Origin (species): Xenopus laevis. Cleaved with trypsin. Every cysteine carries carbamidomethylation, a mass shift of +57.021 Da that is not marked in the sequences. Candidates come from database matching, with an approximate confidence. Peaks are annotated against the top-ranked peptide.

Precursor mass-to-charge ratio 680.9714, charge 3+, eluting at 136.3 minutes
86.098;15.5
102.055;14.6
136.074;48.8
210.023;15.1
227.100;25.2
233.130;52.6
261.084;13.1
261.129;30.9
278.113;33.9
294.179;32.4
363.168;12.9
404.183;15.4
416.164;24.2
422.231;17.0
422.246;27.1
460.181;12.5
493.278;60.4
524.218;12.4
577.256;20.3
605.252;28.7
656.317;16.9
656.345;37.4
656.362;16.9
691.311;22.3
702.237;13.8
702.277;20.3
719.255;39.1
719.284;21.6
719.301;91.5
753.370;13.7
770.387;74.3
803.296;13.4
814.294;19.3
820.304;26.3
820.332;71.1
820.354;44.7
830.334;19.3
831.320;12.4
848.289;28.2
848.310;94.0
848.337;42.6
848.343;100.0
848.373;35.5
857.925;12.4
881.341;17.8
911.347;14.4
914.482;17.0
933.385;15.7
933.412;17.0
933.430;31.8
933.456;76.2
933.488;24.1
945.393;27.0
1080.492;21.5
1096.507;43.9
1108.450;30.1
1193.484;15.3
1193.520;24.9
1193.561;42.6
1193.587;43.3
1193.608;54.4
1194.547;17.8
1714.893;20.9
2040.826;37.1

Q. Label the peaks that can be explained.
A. y2 +FK at 294.179, y4 +GA at 422.246, y5 +A at 493.278, y6 +Y at 656.345, y7 +N at 770.387, y8 +Y at 933.456, y9 +Y at 1096.507, y10 +P at 1193.561, b3 +CSR at 404.183, b5 +SN at 605.252, b6 +N at 719.284, b7 +E at 848.337, b8 +P at 945.393, b9 +Y at 1108.450, y7-17 at 753.370, b6-17 at 702.277, b7-18 at 830.334, b7-17 at 831.320, b7-17(2+) at 416.164, a5 at 577.256, a7 at 820.332, int. YAGA at 363.168, immonium E at 102.055, immonium Y at 136.074, y10 13C at 1194.547

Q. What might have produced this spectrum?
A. CSRSNNEPYYNYAGAFK
Probability: 0.99

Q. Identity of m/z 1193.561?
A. The ion observed at m/z 1193.561 is y10. It represents the last 10 residues (PYYNYAGAFK), charge 1+.

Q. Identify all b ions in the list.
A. b3, b5, b6, b7, b8 and b9.